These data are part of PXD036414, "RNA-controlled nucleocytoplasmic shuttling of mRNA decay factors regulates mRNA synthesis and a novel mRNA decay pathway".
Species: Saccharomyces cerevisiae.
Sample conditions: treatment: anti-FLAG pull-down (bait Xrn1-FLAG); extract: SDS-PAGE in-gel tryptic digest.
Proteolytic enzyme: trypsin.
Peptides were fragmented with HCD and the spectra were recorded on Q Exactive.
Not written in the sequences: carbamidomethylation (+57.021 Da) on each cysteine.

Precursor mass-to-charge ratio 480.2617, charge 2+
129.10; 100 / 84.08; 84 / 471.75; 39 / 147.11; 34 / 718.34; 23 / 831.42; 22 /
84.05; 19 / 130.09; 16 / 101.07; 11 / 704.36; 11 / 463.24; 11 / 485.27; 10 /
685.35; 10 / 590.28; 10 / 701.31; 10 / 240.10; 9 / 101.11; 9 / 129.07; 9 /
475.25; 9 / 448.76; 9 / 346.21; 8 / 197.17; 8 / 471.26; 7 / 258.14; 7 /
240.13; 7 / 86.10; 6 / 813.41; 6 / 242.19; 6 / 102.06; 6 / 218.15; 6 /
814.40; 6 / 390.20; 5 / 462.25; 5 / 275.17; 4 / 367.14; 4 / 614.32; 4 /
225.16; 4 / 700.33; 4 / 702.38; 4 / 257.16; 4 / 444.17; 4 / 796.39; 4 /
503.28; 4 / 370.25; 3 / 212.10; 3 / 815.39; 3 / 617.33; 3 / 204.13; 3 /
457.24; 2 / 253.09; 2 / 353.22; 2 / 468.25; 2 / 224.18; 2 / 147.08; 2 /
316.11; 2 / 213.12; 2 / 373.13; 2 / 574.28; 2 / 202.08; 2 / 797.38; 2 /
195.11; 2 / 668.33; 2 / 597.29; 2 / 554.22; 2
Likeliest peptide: KLQDEAQK (99%)
Mods: none
Theoretical neutral mass: 958.5084 Da
Mass error: +0.5 ppm
Matched intensity: 80%
Precursor neutral mass: 958.509 Da
Order not fixed by the main ion series: none
What each peak is:
147.11: y1
275.17: y2
346.21: y3
475.25: y4
590.28: y5
718.34: y6
831.42: y7
242.19: b2
370.25: b3
485.27: b4
614.32: b5
685.35: b6
813.41: b7
129.10: y1-H2O
130.09: y1-NH3
257.16: y2-H2O
258.14: y2-NH3
457.24: y4-H2O
700.33: y6-H2O
701.31: y6-NH3
224.18: b2-H2O
225.16: b2-NH3
353.22: b3-NH3
468.25: b4-NH3
597.29: b5-NH3
668.33: b6-NH3
796.39: b7-NH3
101.11: a1
471.26: precursor-H2O^2+
471.75: precursor-NH3^2+
316.11: int(DEA)
373.13: int(QDE)
444.17: int(QDEA)
84.05: immonium E-H2O
84.08: immonium K-NH3
86.10: immonium L/I
101.07: immonium Q
102.06: immonium E